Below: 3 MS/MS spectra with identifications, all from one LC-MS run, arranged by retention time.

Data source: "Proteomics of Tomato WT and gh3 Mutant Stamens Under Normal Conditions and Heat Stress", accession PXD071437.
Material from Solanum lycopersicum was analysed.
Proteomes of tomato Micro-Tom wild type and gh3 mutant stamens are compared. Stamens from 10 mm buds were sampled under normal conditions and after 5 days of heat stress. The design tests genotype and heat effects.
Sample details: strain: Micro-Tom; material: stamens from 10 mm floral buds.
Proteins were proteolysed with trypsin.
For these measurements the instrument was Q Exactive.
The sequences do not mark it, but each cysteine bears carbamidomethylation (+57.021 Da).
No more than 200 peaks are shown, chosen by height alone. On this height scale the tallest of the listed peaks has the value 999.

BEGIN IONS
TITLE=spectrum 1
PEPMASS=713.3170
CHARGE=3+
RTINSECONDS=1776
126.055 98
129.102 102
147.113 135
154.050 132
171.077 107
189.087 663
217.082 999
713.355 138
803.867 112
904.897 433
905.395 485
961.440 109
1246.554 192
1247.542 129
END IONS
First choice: SEISDSSSVHDETSTTEQAK (0.90)
Molecular formula: C84H136N24O41 | Explained intensity: 84% | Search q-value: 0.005 | Measured neutral mass: 2136.929 Da
Peak assignments: [(217.082, "b2"), (189.087, "a2"), (905.395, "y17++ iso1"), (904.897, "y17++"), (1246.554, "y11"), (147.113, "y1"), (803.867, "y15++"), (961.440, "y18++"), (129.102, "y1-H2O")]

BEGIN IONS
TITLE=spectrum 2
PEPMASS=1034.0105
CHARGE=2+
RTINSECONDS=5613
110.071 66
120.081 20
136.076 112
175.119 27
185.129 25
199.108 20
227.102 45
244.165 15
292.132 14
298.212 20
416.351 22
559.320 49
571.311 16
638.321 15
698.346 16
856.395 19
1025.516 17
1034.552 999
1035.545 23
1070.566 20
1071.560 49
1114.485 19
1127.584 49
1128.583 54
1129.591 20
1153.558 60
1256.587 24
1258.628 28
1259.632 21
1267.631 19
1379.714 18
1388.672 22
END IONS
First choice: LALYSMEMGPEWVANQVK at M+1 (0.90)
Molecular formula: C93H144N22O27S2 | Explained intensity: 23% | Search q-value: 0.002 | Measured neutral mass: 2066.006 Da (M+1 peak)
Peak assignments: [(136.076, "immonium Y"), (1128.583, "y10 iso1"), (1127.584, "y10"), (559.320, "y5"), (1071.560, "y9 iso1"), (1258.628, "y11"), (185.129, "b2"), (1259.632, "y11 iso1"), (298.212, "b3"), (1070.566, "y9"), (1129.591, "y10 iso2")]

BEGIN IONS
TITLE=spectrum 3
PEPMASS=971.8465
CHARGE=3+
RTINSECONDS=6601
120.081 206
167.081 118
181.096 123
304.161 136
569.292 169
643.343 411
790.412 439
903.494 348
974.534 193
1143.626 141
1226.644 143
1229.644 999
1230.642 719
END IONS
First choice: LGDPSVTVEQVTPTIFPSAALFPLEER (0.90)
Molecular formula: C133H209N31O42 | Explained intensity: 91% | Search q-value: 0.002 | Measured neutral mass: 2912.518 Da
Peak assignments: [(1229.644, "y11"), (1230.642, "y11 iso1"), (790.412, "y6"), (643.343, "y5"), (903.494, "y7"), (120.081, "immonium F"), (974.534, "y8"), (569.292, "b6"), (1226.644, "b12"), (304.161, "y2")]